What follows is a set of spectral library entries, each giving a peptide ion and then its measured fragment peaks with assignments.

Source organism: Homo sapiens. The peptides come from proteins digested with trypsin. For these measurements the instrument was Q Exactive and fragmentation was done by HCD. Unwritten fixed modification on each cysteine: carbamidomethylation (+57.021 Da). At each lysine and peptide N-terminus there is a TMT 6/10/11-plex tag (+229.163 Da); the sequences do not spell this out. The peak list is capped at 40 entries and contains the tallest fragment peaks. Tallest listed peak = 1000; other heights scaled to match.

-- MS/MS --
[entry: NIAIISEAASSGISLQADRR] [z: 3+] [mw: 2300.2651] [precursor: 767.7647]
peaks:
641.419 : 1000 = b4
528.335 : 769 = b3
570.382 : 544
175.119 : 537 = y1
230.170 : 505 = whole tag
331.220 : 409 = y2
754.503 : 403 = b5
166.114 : 385 = y2^2
354.224 : 354
344.213 : 354 = b1
457.298 : 311 = b2
377.755 : 202
376.276 : 194
412.266 : 193
248.181 : 191
1072.578 : 188
499.345 : 183
429.303 : 177 = a2
970.580 : 173 = b7
828.433 : 162 = y7-NH3
476.787 : 151
823.525 : 149 = b6-H2O
1172.605 : 149 = y11-NH3
841.535 : 144 = b6
1041.613 : 144 = b8
314.194 : 137 = y2-NH3
922.995 : 121 = y18^2
359.240 : 120
666.357 : 119 = y13^2
707.443 : 116
1085.572 : 114 = y10-NH3
521.312 : 108
761.758 : 107 = parent-H2O^3
1530.753 : 102 = y15-NH3
288.119 : 101 = internal SEA
313.210 : 94 = y2-H2O
1243.643 : 94 = y12-NH3
217.082 : 93 = internal SE
340.728 : 93
340.227 : 92
Confidence in the match: 0.99